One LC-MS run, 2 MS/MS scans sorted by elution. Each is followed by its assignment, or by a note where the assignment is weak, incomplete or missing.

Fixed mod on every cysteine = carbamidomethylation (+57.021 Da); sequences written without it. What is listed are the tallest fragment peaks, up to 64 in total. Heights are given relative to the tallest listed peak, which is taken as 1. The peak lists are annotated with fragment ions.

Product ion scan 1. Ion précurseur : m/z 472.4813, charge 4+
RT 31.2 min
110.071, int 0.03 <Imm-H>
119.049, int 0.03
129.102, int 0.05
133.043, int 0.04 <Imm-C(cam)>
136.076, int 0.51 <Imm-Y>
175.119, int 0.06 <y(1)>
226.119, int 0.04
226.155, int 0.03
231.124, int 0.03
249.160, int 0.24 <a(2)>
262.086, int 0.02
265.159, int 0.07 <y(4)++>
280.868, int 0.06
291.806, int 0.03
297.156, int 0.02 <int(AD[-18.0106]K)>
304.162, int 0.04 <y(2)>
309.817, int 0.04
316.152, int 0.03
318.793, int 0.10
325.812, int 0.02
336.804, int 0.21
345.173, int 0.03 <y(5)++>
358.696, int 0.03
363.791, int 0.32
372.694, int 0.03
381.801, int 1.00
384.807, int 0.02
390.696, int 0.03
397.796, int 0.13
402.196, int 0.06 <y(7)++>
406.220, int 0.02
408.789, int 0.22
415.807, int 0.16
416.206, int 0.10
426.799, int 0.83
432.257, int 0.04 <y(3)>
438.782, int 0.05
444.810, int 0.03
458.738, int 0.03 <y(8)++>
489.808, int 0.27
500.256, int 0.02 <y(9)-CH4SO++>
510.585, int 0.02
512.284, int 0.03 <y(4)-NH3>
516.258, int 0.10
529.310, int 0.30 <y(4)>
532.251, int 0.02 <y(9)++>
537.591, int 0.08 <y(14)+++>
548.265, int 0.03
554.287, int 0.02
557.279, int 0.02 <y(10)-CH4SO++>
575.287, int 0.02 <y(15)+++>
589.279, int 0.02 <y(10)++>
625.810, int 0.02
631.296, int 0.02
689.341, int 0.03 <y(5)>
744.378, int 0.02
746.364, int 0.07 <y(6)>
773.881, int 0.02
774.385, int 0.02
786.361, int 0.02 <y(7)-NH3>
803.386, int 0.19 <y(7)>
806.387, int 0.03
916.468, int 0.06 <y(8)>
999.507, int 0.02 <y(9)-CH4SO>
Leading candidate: YIAD[-18.0106]KHNM[+15.9949]LGGCPKER 0.80; or anything else 0.20

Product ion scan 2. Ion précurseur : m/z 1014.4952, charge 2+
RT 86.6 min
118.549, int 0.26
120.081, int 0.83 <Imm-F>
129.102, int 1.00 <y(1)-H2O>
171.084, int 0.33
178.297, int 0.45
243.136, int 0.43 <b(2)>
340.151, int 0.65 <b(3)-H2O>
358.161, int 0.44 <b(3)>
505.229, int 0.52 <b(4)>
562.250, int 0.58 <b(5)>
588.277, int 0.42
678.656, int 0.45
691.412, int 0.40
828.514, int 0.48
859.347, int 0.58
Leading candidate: [+27.9949]-ITDFGLCKEGIKDGATM[+15.9949]K 0.40; or anything else 0.60

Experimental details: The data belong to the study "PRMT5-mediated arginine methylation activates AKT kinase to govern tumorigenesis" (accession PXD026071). The sample derives from Homo sapiens. Sample details: strain: HEK293T; material: cells; genotype: HA-AKT1 overexpression; time: 48 h post transfection; extract: HA immunoprecipitation, AKT1 gel band. Protease for the digest: trypsin. Setup: Orbitrap Fusion Lumos, HCD.